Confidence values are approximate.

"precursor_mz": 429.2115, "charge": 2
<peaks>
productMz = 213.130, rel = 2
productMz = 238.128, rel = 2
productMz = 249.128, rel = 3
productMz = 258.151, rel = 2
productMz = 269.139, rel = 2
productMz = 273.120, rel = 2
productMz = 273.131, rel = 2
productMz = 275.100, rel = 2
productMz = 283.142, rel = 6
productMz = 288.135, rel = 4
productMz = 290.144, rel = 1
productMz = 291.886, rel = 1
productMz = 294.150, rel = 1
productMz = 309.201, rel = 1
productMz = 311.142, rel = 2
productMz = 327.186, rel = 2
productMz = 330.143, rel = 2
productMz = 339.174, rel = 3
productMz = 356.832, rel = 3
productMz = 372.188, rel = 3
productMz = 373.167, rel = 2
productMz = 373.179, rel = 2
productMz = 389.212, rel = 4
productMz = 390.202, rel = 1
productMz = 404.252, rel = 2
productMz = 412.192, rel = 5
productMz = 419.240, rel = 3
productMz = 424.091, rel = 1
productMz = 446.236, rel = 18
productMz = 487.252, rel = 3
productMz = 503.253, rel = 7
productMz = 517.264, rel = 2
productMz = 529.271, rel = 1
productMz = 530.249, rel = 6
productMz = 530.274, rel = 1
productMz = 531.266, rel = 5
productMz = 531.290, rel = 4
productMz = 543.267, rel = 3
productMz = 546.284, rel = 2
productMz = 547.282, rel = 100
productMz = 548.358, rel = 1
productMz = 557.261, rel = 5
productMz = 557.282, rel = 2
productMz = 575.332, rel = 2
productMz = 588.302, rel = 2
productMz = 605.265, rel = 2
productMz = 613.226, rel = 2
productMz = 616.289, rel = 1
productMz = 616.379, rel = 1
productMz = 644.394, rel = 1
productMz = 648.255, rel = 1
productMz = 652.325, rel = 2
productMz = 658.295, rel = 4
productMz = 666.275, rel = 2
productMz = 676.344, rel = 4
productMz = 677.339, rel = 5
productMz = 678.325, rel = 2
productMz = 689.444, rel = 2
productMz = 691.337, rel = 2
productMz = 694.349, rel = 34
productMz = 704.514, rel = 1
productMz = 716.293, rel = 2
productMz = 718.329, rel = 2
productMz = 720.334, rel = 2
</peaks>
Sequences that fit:
  YFTGVDR (confidence 0.99)
PTMs: none; Chemical formula: C39H56N10O12; Monoisotopic mass: 856.4079 Da; Precursor error: +0.6 ppm; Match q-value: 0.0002; Source protein: N-acetyl-glucosamine/N-acetyl-chitin oligosaccharide outer membrane transporter nagA (nagA, A0A0H3C6W8); Protein positions: 817-823; Measured neutral mass: 856.408 Da; Order taken from the database: D6-R7
Fragment assignments: y2 = 290.144; y3 = 389.212; y4 = 446.236; y5 = 547.282; y6 = 694.349; b2 = 311.142; b3 = 412.192; y2-NH3 = 273.120; y3-NH3 = 372.188; y5-H2O = 529.271; y5-NH3 = 530.249; y6-H2O = 676.344; a2 = 283.142

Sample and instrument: organism=Caulobacter vibrioides NA1000. Conditions of this sample: strain: NA1000; medium: PYE. Enzymatic digestion was performed using trypsin. The instrument used was timsTOF Pro.